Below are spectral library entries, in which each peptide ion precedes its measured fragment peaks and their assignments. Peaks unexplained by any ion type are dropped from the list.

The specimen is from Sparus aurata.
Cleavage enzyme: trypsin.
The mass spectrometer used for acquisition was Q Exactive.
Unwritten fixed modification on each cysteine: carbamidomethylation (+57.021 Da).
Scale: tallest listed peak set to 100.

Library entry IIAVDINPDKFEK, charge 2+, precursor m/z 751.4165
129.102 26 y1-H2O
130.086 15 y1-NH3
199.180 100 a2
227.175 75 b2
286.139 24 internal AVD
298.211 64 b3
341.180 18 internal PDK
423.223 17 y3
551.316 16 y4
638.330 20 y11²⁺
763.394 35 y6
877.438 31 y7
1105.547 37 y9
1275.647 41 y11
Conf.: very high